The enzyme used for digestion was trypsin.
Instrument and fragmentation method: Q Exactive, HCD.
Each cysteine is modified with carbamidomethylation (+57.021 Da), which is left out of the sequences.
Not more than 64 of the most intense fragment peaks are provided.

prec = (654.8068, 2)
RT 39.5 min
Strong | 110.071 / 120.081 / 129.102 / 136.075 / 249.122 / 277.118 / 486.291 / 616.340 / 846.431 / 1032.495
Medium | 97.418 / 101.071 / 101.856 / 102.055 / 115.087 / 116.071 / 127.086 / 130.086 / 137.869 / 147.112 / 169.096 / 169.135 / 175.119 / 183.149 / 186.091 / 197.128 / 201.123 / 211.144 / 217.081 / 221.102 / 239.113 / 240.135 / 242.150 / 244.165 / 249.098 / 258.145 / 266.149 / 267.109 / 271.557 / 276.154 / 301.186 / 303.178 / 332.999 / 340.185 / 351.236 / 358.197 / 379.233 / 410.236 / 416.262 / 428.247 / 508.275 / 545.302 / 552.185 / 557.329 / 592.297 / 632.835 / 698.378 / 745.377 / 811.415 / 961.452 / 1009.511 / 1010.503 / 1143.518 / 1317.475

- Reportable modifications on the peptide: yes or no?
  No modifications to list.

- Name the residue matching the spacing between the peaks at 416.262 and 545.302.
  The step is 129.040; glutamate (E) has residue mass 129.043 and matches it.

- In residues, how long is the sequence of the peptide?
  11 amino acid residues.

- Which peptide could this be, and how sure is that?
  #1 FEADTEAELQR [confident]

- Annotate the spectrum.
  101.071  immonium Q
102.055  immonium E
120.081  immonium F
175.119  y1
249.122  a2
277.118  b2
303.178  y2
416.262  y3
545.302  y4
616.340  y5
745.377  y6
846.431  y7
961.452  y8
1032.495  y9
1143.518  y10-H2O

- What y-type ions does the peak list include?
  y1, y2, y3, y4, y5, y6, y7, y8 and y9.

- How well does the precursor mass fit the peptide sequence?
  Using the theoretical m/z of 654.8070, one obtains an error of -0.2 ppm.

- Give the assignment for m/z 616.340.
  m/z 616.340 is identified as y5, representing the last 5 residues (AELQR), charge 1+.

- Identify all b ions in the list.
  b2.